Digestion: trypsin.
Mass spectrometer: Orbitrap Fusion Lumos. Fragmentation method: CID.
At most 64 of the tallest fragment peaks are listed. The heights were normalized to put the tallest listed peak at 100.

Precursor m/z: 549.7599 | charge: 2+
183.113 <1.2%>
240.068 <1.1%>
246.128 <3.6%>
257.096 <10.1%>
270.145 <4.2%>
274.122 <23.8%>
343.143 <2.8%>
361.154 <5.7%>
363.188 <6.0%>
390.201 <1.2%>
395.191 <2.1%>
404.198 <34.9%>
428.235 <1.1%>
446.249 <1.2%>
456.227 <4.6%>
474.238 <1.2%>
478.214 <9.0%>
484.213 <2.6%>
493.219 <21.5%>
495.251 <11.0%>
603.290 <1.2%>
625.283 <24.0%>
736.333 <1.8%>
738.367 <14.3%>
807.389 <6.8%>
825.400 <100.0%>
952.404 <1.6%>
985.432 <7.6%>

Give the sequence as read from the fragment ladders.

Converting the precursor at m/z 549.7599 (2+) to neutral mass gives 1097.505 Da.

y ladder, read from the C-terminal end, beginning with water plus a proton (19.018):
y 363.188: +344.170 = a gap of unknown composition
y 478.214: +115.026 = D
y 625.283: +147.069 = F
y 738.367: +113.084 = L/I
y 825.400: +87.033 = S
y 985.432: +160.032 = C(+57.02)
Whole peptide (MH+) minus the last y ion: 113.08 = L/I

b series (read from the N-terminus; start 1.007, a proton):
b2 274.122: +273.115 = possibly C(+57.02) + L/I, or S + W
b3 361.154: +87.032 = S
b4 474.238: +113.084 = L/I
b6 736.333: +262.095 = possibly D + F, or M + M
b8 952.404: +216.071 = possibly D + T, or E + S
Subtract the last b ion from the whole peptide (MH+, less water): 128.10 = K

Together the steps give LC(+57.02)SLFD[gap 216.071]K, with each open stretch written as its mass. L is written for L/I.

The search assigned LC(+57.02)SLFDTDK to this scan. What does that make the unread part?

216.071: TD, 216.075 by calculation
Total: 1097.506 Da calculated, 1097.505 Da from the precursor.

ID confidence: 0.99
Marked peaks: 246.128 -> a(2) | 274.122 -> b(2) | 343.143 -> b(3)-18 | 361.154 -> b(3) | 363.188 -> y(3) | 404.198 -> y(7)-18(2+) | 456.227 -> b(4)-18 | 474.238 -> b(4) | 478.214 -> y(4) | 484.213 -> y(8)-18(2+) | 493.219 -> y(8)(2+) | 603.290 -> b(5)-18 | 625.283 -> y(5) | 736.333 -> b(6) | 738.367 -> y(6) | 807.389 -> y(7)-18 | 825.400 -> y(7) | 952.404 -> b(8) | 985.432 -> y(8)